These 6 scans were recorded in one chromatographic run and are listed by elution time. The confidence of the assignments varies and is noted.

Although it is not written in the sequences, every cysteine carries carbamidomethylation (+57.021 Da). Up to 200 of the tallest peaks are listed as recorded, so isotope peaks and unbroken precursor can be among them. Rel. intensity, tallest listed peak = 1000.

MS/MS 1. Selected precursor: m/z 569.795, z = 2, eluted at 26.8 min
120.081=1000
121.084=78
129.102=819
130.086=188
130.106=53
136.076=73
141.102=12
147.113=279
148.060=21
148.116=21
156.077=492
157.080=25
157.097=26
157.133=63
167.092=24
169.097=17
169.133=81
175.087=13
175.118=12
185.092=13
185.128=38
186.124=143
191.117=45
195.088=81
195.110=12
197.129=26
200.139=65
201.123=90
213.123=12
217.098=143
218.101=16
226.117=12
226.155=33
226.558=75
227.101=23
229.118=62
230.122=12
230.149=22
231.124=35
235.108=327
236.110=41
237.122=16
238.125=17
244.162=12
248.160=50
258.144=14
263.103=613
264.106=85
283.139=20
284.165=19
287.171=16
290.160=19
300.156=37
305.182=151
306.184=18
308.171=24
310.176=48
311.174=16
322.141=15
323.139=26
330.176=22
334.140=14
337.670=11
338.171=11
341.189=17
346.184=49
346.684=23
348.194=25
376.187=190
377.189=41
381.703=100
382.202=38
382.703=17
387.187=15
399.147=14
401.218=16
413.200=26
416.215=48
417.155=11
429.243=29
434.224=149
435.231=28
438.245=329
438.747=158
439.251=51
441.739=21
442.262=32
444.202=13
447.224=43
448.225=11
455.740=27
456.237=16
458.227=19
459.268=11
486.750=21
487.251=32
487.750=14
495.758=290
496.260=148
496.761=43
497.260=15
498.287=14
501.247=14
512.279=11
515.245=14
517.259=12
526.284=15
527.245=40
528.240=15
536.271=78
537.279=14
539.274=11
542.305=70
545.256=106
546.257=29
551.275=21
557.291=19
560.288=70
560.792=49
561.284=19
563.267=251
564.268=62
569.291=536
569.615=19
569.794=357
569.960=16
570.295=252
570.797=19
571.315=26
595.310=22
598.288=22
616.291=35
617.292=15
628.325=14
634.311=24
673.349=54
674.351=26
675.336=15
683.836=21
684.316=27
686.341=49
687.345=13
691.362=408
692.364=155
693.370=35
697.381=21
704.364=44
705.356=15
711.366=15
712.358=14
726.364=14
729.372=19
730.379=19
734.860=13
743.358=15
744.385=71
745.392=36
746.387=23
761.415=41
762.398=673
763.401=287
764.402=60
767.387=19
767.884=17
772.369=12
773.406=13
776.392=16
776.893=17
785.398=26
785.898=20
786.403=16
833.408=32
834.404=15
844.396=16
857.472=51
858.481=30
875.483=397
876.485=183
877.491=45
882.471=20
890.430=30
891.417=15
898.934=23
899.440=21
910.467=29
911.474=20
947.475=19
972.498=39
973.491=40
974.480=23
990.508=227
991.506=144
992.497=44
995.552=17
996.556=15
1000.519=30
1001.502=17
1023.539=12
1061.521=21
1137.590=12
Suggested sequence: FDLAKEEGTK as its M+1 isotope - almost certain
Peak annotations: 120.08 imm. F, 121.08 imm. F 13C, 129.10 y1-H2O+, 130.09 y1-NH3+, 130.11 y1-H2O+ 13C, 147.11 y1+, 148.12 y1+ 13C, 157.13 int. LA-CO, 185.13 int. LA, 200.14 int. AK, 201.12 int. DL-CO, 229.12 int. DL, 230.12 int. DL 13C, 230.15 y2-H2O+, 235.11 a2+, 236.11 a2+ 13C, 248.16 y2+, 258.14 int. KE, 263.10 b2+, 264.11 b2+ 13C, 287.17 y3-H2O+, 300.16 int. DLA, 305.18 y3+, 306.18 y3+ 13C, 337.67 y6-NH3++, 338.17 y6-NH3++ 13C, 346.18 y6++, 346.68 y6++ 13C, 348.19 a3+, 376.19 b3+, 377.19 b3+ 13C, 381.70 y7++, 382.20 y7++ 13C, 382.70 y7++ 13C2, 387.19 int. KEE, 416.22 y4-H2O+, 429.24 y8-H2O++, 434.22 y4+, 435.23 y4+ 13C, 438.25 y8++, 438.75 y8++ 13C, 439.25 y8++ 13C2, 447.22 b4+, 448.23 b4+ 13C, 458.23 int. AKEE, 486.75 y9-H2O++, 487.25 y9-H2O++ 13C, 487.75 y9-H2O++ 13C2, 495.76 y9++, 496.26 y9++ 13C, 496.76 y9++ 13C2, 497.26 y9++ 13C3, 545.26 y5-H2O+, 546.26 y5-H2O+ 13C, 560.29 prec-H2O++, 560.79 prec-H2O++ 13C, 563.27 y5+, 564.27 y5+ 13C, 569.29 prec++, 569.79 prec++ 13C, 570.30 prec++ 13C2, 570.80 prec++ 13C3, 673.35 y6-H2O+, 674.35 y6-H2O+ 13C, 691.36 y6+, 692.36 y6+ 13C, 693.37 y6+ 13C2, 704.36 b6+, 744.39 y7-H2O+, 745.39 y7-H2O+ 13C, 762.40 y7+, 763.40 y7+ 13C, 764.40 y7+ 13C2, 833.41 b7+, 834.40 b7+ 13C, 857.47 y8-H2O+, 858.48 y8-H2O+ 13C, 875.48 y8+, 876.49 y8+ 13C, 877.49 y8+ 13C2, 890.43 b8+, 972.50 y9-H2O+, 973.49 y9-NH3+, 990.51 y9+, 991.51 y9+ 13C

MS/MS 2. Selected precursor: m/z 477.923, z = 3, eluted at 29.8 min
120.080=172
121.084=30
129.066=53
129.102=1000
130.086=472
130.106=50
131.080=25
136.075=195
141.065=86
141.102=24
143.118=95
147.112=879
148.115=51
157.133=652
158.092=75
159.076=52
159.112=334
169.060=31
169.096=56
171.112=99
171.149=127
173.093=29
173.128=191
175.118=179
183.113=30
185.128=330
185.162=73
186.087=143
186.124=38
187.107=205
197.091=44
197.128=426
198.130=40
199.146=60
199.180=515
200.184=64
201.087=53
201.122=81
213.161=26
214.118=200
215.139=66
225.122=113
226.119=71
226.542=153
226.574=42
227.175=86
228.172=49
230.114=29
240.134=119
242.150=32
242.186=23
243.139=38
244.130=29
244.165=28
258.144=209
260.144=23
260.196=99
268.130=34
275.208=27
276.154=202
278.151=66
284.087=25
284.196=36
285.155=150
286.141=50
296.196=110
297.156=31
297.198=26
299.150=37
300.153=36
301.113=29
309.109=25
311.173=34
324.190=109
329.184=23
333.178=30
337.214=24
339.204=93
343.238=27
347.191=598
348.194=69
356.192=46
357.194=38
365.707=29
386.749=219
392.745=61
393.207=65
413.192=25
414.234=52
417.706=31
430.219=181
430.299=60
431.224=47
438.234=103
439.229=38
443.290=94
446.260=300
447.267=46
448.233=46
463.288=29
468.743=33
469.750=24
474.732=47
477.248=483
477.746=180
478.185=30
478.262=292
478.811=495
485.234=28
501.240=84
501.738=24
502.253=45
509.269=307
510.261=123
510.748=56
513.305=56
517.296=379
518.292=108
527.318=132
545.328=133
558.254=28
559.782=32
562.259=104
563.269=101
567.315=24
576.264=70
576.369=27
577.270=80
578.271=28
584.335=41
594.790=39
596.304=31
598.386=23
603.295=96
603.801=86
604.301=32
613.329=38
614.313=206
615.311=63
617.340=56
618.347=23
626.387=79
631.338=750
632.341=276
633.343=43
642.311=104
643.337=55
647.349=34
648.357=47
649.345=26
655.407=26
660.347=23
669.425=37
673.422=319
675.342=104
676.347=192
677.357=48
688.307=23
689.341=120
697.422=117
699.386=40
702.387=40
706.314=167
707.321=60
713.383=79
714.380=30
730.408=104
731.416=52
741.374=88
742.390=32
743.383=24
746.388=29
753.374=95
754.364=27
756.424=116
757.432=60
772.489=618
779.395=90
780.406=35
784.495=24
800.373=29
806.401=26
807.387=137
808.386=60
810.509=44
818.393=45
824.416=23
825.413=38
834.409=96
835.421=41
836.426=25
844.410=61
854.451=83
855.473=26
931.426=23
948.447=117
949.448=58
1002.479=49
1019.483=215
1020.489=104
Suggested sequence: LISVANKEEW[+15.9949]AR - about even
Peak annotations: 158.09 y1-NH3+, 175.12 y1+, 199.18 a2+, 200.18 a2+ 13C, 227.18 b2+, 296.20 b3-H2O+, 297.20 b3-H2O+ 13C, 417.71 y6++, 430.22 y3-H2O+, 431.22 y3-H2O+ 13C, 448.23 y3+, 474.73 y7++, 501.24 y8-H2O++, 501.74 y8-H2O++ 13C, 559.78 y9++, 577.27 y4+, 578.27 y4+ 13C, 594.79 y10-NH3++, 603.30 y10++, 603.80 y10++ 13C, 604.30 y10++ 13C2, 688.31 y5-H2O+, 706.31 y5+, 707.32 y5+ 13C, 834.41 y6+, 931.43 y7-NH3+, 948.45 y7+, 949.45 y7+ 13C, 1019.48 y8+, 1020.49 y8+ 13C

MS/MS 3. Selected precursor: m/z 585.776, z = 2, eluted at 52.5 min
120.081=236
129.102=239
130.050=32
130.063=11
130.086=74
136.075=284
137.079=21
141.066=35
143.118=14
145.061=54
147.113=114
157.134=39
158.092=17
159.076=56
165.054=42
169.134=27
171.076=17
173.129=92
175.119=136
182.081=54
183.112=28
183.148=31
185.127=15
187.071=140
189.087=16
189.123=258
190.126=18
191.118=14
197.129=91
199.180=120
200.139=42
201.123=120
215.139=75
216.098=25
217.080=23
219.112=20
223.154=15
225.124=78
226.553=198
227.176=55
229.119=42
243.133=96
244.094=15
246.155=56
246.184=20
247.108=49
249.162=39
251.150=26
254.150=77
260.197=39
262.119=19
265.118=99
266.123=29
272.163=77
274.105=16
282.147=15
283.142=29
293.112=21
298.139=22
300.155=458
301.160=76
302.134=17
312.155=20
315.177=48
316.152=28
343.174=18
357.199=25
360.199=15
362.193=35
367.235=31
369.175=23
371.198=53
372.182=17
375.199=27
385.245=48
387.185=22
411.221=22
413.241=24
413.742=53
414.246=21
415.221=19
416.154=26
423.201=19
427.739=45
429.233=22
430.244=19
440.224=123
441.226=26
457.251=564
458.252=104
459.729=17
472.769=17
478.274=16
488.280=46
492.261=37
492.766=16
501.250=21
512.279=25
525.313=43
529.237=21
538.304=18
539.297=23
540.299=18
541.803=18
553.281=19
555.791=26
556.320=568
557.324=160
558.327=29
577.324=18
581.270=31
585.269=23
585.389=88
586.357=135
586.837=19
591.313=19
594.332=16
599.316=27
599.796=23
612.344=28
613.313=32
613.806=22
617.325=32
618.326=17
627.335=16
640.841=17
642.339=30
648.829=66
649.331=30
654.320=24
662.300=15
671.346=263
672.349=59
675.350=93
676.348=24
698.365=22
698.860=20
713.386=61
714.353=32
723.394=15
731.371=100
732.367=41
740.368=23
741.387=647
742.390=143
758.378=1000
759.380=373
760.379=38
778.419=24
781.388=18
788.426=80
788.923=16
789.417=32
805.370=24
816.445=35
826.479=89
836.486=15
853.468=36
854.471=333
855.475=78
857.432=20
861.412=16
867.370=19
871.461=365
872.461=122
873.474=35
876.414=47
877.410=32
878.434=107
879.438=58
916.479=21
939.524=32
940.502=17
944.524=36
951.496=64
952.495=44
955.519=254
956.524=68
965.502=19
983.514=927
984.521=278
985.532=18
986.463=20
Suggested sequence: EYFNELEAR - highly likely
Peak annotations: 120.08 imm. F, 136.08 imm. Y, 137.08 imm. Y 13C, 158.09 y1-NH3+, 175.12 y1+, 246.16 y2+, 265.12 a2+, 266.12 a2+ 13C, 293.11 b2+, 375.20 y3+, 488.28 y4+, 599.32 y5-H2O+, 617.33 y5+, 618.33 y5+ 13C, 731.37 y6+, 861.41 y7-NH3+, 878.43 y7+, 879.44 y7+ 13C

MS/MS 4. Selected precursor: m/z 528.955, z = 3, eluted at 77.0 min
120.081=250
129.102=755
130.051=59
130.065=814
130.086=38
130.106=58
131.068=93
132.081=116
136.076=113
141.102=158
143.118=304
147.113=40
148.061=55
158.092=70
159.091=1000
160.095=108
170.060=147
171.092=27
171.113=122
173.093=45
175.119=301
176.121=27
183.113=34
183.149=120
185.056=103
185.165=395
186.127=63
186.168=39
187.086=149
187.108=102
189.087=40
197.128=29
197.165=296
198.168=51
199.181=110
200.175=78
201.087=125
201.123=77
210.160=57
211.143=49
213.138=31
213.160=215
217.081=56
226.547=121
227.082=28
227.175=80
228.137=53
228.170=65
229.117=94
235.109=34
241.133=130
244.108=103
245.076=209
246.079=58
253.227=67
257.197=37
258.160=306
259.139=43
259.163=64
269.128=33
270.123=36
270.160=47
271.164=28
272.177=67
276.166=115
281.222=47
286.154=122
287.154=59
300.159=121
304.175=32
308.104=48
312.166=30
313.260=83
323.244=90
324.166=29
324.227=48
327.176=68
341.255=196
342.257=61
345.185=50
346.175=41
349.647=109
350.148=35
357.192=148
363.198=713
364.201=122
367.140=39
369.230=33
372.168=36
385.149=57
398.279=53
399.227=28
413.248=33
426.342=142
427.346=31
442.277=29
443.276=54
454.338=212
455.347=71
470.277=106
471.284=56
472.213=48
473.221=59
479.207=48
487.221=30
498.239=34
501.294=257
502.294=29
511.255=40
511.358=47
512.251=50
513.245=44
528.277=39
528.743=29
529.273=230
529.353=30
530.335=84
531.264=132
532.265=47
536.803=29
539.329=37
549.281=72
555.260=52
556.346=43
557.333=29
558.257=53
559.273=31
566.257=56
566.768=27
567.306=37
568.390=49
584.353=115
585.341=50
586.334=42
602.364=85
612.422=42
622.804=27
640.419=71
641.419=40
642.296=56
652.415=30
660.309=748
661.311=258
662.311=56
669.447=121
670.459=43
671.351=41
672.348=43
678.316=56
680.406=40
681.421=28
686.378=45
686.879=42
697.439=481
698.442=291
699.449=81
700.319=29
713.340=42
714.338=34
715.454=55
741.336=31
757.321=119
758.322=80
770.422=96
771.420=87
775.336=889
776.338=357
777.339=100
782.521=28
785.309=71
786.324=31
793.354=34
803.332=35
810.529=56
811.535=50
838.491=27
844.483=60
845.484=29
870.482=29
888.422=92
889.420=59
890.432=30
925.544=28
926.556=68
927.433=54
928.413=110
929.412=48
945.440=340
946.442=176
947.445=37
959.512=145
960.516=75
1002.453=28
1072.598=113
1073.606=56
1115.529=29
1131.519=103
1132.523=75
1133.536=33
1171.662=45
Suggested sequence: KVIIWGIDE[-18.0106]WSTR - about even; else KVIIWGIDEWST[-18.0106]R - less likely; else KVIIWGIDEWS[-18.0106]TR - less likely; else KVIIWGID[-18.0106]EWSTR - less likely
Positional isomers that this scan does not fully resolve.
Peak annotations under the best match: 143.12 int. GI-CO, 158.09 y1-NH3+, 159.09 imm. W, 160.10 imm. W 13C, 171.11 int. GI, 175.12 y1+, 176.12 y1+ 13C, 185.17 int. VI-CO, 186.17 int. VI-CO 13C, 189.09 int. ST, 199.18 int. II-CO, 200.18 a2+, 201.12 int. ID-CO, 210.16 b2-H2O+, 211.14 b2-NH3+, 213.16 int. VI, 227.18 int. II, 228.17 b2+, 229.12 int. ID, 244.11 int. WG, 259.14 y2-NH3+, 276.17 y2+, 313.26 a3+, 323.24 b3-H2O+, 324.23 b3-NH3+, 341.26 b3+, 342.26 b3+ 13C, 345.19 y3-H2O+, 346.18 y3-NH3+, 357.19 int. IWG, 363.20 y3+, 364.20 y3+ 13C, 367.14 int. E[-18.0106]WS-H2O, 385.15 int. E[-18.0106]WS, 426.34 a4+, 427.35 a4+ 13C, 454.34 b4+, 470.28 int. IIWG, 471.28 int. IIWG 13C, 473.22 y8++, 531.26 y4-H2O+, 532.27 y4-H2O+ 13C, 549.28 y4+, 612.42 a5+, 622.80 y10++, 640.42 b5+, 641.42 b5+ 13C, 642.30 y5-H2O+, 660.31 y5+, 661.31 y5+ 13C, 662.31 y5+ 13C2, 669.45 a6+, 680.41 b6-NH3+, 697.44 b6+, 698.44 b6+ 13C, 699.45 b6+ 13C2, 757.32 y6-H2O+, 758.32 y6-H2O+ 13C, 775.34 y6+, 776.34 y6+ 13C, 777.34 y6+ 13C2, 810.53 b7+, 811.54 b7+ 13C, 888.42 y7+, 889.42 y7+ 13C, 925.54 b8+, 927.43 y8-H2O+, 928.41 y8-NH3+, 929.41 y8-NH3+ 13C, 945.44 y8+, 946.44 y8+ 13C, 947.45 y8+ 13C2, 1131.52 y9+, 1132.52 y9+ 13C, 1133.54 y9+ 13C2

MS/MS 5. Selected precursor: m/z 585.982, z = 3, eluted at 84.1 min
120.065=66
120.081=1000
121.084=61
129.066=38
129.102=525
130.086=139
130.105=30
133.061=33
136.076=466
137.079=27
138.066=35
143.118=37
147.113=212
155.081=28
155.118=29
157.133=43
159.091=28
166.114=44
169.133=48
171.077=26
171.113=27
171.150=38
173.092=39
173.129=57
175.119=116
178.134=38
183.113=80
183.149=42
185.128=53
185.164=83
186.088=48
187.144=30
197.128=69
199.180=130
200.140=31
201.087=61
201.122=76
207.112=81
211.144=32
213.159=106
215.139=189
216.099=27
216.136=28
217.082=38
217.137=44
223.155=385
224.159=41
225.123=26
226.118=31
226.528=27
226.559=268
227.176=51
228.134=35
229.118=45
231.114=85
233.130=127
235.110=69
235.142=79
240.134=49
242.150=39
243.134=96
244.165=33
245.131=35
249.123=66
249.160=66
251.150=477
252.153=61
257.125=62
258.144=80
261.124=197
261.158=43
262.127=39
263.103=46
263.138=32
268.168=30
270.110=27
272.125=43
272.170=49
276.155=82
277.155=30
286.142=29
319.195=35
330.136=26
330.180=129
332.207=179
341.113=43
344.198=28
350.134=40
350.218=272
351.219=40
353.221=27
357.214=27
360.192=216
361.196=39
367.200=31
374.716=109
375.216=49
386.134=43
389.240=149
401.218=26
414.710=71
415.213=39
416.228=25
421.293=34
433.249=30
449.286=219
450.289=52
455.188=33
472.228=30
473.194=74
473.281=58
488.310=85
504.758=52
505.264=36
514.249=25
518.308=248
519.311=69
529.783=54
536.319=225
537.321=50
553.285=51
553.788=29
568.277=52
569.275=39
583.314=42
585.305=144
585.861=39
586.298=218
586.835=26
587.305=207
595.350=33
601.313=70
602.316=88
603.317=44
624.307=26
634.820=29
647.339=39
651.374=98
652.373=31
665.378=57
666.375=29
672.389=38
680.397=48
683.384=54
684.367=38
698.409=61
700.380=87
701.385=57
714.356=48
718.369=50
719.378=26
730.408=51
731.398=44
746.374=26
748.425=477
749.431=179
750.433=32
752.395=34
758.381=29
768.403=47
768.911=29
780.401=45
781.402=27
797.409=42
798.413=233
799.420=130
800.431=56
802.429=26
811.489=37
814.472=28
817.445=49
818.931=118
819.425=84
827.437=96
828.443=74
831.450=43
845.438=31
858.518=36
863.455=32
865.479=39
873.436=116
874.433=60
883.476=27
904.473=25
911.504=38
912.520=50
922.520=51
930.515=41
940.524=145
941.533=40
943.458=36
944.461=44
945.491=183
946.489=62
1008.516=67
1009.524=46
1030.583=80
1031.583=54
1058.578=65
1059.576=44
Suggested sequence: HIVVSFDID[-18.0106]PYVLEK - highly likely
Peak annotations: 120.08 imm. F, 121.08 imm. F 13C, 129.10 y1-H2O+, 130.09 y1-NH3+, 130.11 y1-H2O+ 13C, 136.08 imm. Y, 137.08 imm. Y 13C, 147.11 y1+, 185.16 int. IV-CO, 201.12 int. DI-CO, 207.11 int. SF-CO, 213.16 int. IV, 215.14 int. LE-CO, 223.16 a2+, 224.16 a2+ 13C, 225.12 int. LE-H2O, 229.12 int. DI, 233.13 int. PY-CO, 235.11 int. SF, 235.14 int. YV-CO, 243.13 int. LE, 251.15 b2+, 252.15 b2+ 13C, 258.14 y2-H2O+, 261.12 int. PY, 262.13 int. PY 13C, 263.10 int. FD, 263.14 int. YV, 276.16 y2+, 277.16 y2+ 13C, 332.21 b3-H2O+, 350.13 int. SFD, 350.22 b3+, 351.22 b3+ 13C, 360.19 int. PYV, 361.20 int. PYV 13C, 374.72 y6++, 375.22 y6++ 13C, 389.24 y3+, 414.71 y7-NH3++, 415.21 y7-NH3++ 13C, 421.29 a4+, 449.29 b4+, 450.29 b4+ 13C, 488.31 y4+, 504.76 b9++, 505.26 int. YVLE, 518.31 b5-H2O+, 519.31 b5-H2O+ 13C, 536.32 b5+, 537.32 b5+ 13C, 553.29 b10++, 553.79 b10++ 13C, 602.32 int. PYVLE, 603.32 int. PYVLE 13C, 634.82 b11++, 651.37 y5+, 652.37 y5+ 13C, 665.38 b6-H2O+, 666.38 b6-H2O+ 13C, 683.38 b6+, 730.41 y6-H2O+, 731.40 y6-NH3+, 748.43 y6+, 749.43 y6+ 13C, 750.43 y6+ 13C2, 780.40 b7-H2O+, 781.40 b7-H2O+ 13C, 798.41 b7+, 799.42 b7+ 13C, 827.44 y7-H2O+, 828.44 y7-H2O+ 13C, 845.44 y7+, 911.50 b8+, 1008.52 b9+, 1009.52 b9+ 13C

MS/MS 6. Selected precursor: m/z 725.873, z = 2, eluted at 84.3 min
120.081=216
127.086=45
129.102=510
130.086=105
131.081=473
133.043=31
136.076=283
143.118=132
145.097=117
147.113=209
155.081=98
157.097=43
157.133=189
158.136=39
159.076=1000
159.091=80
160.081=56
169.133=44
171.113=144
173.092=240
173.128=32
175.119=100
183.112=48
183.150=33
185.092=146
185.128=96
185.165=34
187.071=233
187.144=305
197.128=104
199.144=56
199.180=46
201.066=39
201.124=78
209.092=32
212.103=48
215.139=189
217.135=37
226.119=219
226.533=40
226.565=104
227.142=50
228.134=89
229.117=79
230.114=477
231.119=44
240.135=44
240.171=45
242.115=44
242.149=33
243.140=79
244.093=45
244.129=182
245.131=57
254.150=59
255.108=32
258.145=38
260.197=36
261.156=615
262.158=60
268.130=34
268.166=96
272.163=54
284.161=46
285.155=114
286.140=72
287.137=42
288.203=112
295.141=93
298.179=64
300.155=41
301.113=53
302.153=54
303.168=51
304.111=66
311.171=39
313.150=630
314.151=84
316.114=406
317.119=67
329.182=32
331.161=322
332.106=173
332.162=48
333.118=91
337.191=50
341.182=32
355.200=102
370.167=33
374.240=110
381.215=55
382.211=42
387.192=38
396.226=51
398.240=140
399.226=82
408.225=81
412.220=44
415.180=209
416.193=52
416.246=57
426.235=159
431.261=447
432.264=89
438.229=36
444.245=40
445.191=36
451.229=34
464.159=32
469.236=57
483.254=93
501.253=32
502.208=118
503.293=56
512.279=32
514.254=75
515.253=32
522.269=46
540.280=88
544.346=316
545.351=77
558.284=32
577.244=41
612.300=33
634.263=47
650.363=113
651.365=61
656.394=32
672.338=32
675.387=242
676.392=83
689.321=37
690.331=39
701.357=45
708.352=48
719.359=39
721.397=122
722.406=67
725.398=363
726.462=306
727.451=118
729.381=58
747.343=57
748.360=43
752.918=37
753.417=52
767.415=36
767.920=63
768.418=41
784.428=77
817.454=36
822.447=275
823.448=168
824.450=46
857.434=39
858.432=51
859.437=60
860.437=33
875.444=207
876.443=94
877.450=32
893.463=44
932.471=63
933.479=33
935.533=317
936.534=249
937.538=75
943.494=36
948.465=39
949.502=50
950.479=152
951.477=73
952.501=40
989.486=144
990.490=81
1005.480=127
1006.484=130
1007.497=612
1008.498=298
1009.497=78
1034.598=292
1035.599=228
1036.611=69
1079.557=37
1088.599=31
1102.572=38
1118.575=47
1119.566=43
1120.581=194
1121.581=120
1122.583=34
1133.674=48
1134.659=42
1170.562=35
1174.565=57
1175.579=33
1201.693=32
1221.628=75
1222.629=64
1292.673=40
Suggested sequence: SAATLGGW[+31.9898]MLGINK - highly likely
Peak annotations: 129.10 y1-H2O+, 130.09 y1-NH3+, 131.08 a2+, 143.12 int. LG-CO, 145.10 int. AT-CO, 147.11 y1+, 155.08 int. AT-H2O, 159.08 b2+, 159.09 imm. W, 160.08 b2+ 13C, 171.11 int. LG, 173.09 int. AT, 187.14 int. TL-CO, 197.13 int. TL-H2O, 212.10 b3-H2O+, 215.14 int. TL, 217.14 int. ML-CO, 228.13 int. IN, 230.11 b3+, 231.12 b3+ 13C, 244.13 y2-NH3+, 245.13 int. ML, 254.15 int. TLG-H2O, 261.16 y2+, 262.16 y2+ 13C, 272.16 int. TLG, 285.16 int. GIN, 302.15 int. MLG, 303.17 a4+, 313.15 b4-H2O+, 314.15 b4-H2O+ 13C, 329.18 int. TLGG, 331.16 b4+, 332.16 b4+ 13C, 333.12 int. GGW[+31.9898], 374.24 y3+, 398.24 int. LGIN, 426.24 b5-H2O+, 431.26 y4+, 432.26 y4+ 13C, 444.25 b5+, 464.16 int. GGW[+31.9898]M, 483.25 b6-H2O+, 540.28 b7-H2O+, 544.35 y5+, 545.35 y5+ 13C, 558.28 b7+, 675.39 y6+, 676.39 y6+ 13C, 893.46 y7+, 950.48 y8+, 951.48 y8+ 13C, 1007.50 y9+, 1008.50 y9+ 13C, 1009.50 y9+ 13C2, 1120.58 y10+, 1121.58 y10+ 13C, 1122.58 y10+ 13C2, 1221.63 y11+, 1222.63 y11+ 13C, 1292.67 y12+

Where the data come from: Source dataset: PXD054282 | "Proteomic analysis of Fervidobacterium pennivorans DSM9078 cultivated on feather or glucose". Sample organism: Fervidobacterium pennivorans DSM 9078. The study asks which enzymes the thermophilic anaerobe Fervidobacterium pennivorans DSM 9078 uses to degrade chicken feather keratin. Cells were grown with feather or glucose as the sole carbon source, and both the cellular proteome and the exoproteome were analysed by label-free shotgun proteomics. Proteins were extracted by bead-beating, briefly run into SDS-PAGE as a single band, alkylated and digested with trypsin. Peptides were analysed on an Orbitrap Exploris 480 in data-dependent mode and quantified by spectral counting. Enzyme used for proteolysis: trypsin. The experiment used Orbitrap Exploris 480 as its mass spectrometer.